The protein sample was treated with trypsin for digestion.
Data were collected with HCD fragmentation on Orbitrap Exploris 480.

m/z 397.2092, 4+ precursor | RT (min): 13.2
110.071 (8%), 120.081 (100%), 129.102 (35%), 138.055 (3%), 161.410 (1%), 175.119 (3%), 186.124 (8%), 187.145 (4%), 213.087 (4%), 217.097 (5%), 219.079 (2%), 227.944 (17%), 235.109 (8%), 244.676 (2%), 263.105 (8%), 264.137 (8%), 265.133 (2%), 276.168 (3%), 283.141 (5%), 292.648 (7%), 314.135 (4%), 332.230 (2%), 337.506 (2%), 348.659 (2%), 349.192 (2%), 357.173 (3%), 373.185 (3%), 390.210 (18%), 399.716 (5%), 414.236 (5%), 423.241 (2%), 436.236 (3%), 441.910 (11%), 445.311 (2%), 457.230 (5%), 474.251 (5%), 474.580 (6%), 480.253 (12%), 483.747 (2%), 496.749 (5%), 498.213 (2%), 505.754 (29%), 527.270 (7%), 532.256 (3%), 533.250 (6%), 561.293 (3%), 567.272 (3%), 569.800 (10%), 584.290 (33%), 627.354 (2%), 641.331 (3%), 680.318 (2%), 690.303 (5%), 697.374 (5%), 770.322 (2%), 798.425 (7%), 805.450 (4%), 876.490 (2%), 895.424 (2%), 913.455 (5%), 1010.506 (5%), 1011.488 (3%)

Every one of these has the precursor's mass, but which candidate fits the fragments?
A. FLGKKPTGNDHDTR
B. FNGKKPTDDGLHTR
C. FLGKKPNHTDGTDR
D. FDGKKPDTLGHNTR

Choose D, FDGKKPDTLGHNTR.

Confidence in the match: high
Fragment annotation: imm. H at 110.071; imm. F at 120.081; y1 at 175.119; int GK at 186.124; int PD at 213.087; a2 at 235.109; b2 at 263.105; y4++ at 264.137; y2 at 276.168; y5++ at 292.648; int PDT at 314.135; y9+++ at 337.506; y6++ at 349.192; y3-NH3 at 373.185; y3 at 390.210; y7++ at 399.716; y12+++ at 441.910; y8++ at 457.230; y13+++ at 480.253; y9-H2O++ at 496.749; y9++ at 505.754; y4 at 527.270; y10-NH3++ at 561.293; y5-NH3 at 567.272; y10++ at 569.800; y5 at 584.290; y6 at 697.374; y7 at 798.425; y8 at 913.455; y9 at 1010.506